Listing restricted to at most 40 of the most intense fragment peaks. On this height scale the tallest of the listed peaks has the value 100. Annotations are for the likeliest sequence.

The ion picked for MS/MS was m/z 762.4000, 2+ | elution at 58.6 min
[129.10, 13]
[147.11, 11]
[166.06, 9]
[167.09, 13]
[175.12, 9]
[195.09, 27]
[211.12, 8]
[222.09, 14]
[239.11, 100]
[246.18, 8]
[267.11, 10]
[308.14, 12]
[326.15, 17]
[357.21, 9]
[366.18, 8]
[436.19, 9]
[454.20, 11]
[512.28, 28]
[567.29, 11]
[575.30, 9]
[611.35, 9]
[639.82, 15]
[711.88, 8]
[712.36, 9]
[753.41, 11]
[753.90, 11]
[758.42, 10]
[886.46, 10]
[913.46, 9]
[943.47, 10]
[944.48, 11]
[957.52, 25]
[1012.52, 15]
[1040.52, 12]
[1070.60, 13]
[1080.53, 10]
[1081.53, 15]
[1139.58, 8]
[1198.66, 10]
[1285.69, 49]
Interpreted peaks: 147.11 (y1), 246.18 (y2), 512.28 (y4), 611.35 (y5), 758.42 (y6), 957.52 (y8), 1070.60 (y9), 1198.66 (y10), 1285.69 (y11), 711.88 (y12^2+), 239.11 (b2), 326.15 (b3), 454.20 (b4), 567.29 (b5), 913.46 (b8), 1012.52 (b9), 575.30 (b10^2+), 639.82 (b11^2+), 129.10 (y1-H2O), 357.21 (y3-H2O), 308.14 (b3-H2O), 436.19 (b4-H2O), 211.12 (a2), 267.11 (internal HE), 366.18 (internal VHE)
Peptide call: THSQLAQFVHEVK (99%)
Modifications: none
Elemental formula: C68H106N20O20
Precursor error: -2.5 ppm
Matched intensity: 70%
Backbone bonds with an ion: 11 of 12
Neutral mass: 1522.785 Da

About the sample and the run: The sample was taken from Homo sapiens. The sample: run type: fraction series; strain: HEK293; material: cells; dose: 250 µg peptide; fraction: 06. The protease here was trypsin. How were the ions fragmented? By HCD.